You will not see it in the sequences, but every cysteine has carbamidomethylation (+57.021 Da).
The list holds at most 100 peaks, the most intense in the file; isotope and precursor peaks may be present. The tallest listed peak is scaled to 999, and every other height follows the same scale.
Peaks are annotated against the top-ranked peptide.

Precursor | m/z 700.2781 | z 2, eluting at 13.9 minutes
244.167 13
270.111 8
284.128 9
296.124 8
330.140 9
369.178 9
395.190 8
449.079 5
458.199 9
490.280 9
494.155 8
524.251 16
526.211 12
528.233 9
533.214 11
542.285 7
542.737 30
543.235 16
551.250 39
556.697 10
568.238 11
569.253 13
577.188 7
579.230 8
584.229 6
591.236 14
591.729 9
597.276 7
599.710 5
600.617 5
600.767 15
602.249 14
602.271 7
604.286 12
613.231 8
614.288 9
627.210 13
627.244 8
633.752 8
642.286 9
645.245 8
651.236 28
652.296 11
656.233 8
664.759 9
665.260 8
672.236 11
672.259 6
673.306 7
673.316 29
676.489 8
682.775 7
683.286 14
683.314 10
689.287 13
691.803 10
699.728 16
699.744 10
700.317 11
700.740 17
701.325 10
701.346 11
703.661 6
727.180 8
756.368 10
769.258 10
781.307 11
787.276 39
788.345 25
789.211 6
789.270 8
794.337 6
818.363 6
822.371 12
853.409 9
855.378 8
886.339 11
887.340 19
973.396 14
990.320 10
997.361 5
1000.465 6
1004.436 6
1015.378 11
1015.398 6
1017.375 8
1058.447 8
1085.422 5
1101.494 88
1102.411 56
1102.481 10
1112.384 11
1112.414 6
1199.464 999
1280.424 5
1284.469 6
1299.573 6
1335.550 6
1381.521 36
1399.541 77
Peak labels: y2 (244.167); y5 (672.236); y6 (787.276); y7 (886.339); y8 (1015.378); y9 (1102.411); y10 (1199.464); y11²⁺ (664.759); y6-H3PO4 (689.287); y6-H2O (769.258); y8-H2O (997.361); y9-H3PO4 (1004.436); y10-H3PO4 (1101.494); y10-H3PO4²⁺ (551.250); y10-H2O²⁺ (591.236); y10-NH3²⁺ (591.729); precursor (1399.541); int(PSEVD) (528.233); y11²⁺ 13C (665.260)
Matches:
  AEPSEVDM[+15.9949]NS[+79.9663]PK - very high, 99%
Formula: C53H87N14O26PS
Theoretical neutral mass: 1398.5374 Da
Cleavages seen: 8 of 11
Source protein: Nucleolar RNA helicase 2 (DDX21, Q9NR30)
Residues: 62-73
Observed mass: 1398.542 Da
Residues the ladder does not order: M8-S10, P11-K12

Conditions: Sample: Homo sapiens. Conditions of this sample: strain: HEK293T; material: cell lysate; extract: TiO2 phosphopeptide enrichment. Protease for the digest: trypsin.